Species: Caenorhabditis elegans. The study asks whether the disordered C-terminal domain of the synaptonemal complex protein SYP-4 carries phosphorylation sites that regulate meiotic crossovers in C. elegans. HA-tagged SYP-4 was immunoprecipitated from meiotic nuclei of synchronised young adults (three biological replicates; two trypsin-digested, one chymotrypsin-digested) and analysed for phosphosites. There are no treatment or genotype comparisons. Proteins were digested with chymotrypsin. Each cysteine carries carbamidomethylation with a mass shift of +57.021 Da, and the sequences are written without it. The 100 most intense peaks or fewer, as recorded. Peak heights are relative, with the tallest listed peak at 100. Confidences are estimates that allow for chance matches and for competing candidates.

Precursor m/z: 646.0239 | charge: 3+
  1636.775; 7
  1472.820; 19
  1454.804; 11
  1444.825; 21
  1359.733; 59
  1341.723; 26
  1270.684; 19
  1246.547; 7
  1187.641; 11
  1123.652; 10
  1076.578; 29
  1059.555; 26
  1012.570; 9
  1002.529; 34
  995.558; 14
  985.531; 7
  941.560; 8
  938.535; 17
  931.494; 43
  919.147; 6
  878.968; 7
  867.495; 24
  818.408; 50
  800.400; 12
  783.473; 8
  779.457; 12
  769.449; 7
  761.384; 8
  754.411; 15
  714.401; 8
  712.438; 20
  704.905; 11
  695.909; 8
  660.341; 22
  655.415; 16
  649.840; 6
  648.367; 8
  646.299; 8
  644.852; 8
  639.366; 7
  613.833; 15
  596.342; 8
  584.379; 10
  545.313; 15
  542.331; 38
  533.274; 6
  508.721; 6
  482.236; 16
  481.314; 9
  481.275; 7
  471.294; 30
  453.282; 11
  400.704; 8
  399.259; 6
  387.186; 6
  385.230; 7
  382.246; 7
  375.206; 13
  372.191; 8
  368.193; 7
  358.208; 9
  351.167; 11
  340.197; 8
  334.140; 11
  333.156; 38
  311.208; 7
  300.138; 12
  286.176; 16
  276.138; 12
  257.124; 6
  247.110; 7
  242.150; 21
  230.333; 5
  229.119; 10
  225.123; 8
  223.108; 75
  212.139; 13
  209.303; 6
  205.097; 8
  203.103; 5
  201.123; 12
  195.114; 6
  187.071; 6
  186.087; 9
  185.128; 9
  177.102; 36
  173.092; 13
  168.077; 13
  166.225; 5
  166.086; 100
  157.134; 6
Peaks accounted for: 157.134 [LA-CO internal], 166.086 [y1], 173.092 [TA internal], 185.128 [LA internal], 186.087 [QG internal], 201.123 [LD-CO internal], 205.097 [y2-H2O], 212.139 [b2-CH4SO], 223.108 [y2], 229.119 [LD internal], 242.150 [IQ internal], 247.110 [M(ox)V internal], 276.138 [b2], 286.176 [TAI internal], 311.208 [b3-CH4SO], 333.156 [y3-H2O], 334.140 [y3-NH3], 351.167 [y3], 358.208 [AGKT internal], 372.191 [b7-H2O++], 375.206 [b3], 387.186 [GLDT internal], 399.259 [TAII internal], 400.704 [b8-H2O++], 481.314 [b5-CH4SO], 545.313 [b5], 596.342 [b6-CH4SO], 648.367 [y6], 660.341 [b6], 754.411 [b8-CH4SO], 761.384 [b7], 800.400 [b8-H2O], 818.408 [b8], 867.495 [b9-CH4SO], 931.494 [b9], 938.535 [b10-CH4SO], 995.558 [b11-CH4SO], 1002.529 [b10], 1059.555 [b11], 1123.652 [b12-CH4SO], 1187.641 [b12], 1270.684 [b13-H2O], 1341.723 [b14-H2O], 1359.733 [b14], 1444.825 [a15], 1454.804 [b15-H2O], 1472.820 [b15]
Top candidate: KM(ox)VGLDTGLAGKTAIIQGF (confident)
PTMs: oxidation on M2; Elemental formula: C86H146N22O26S; Error: -0.0 ppm; Matched intensity: 66%; Bond coverage: 16 of 18; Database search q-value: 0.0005; Protein match: Glutamate dehydrogenase (gdh-1, Q23621); Protein positions: 269-287; Species: Caenorhabditis elegans; Observed mass: 1935.050 Da; Specificity: one end was not made by the enzyme; Stretches of unproven order: K1-M2, G4-L5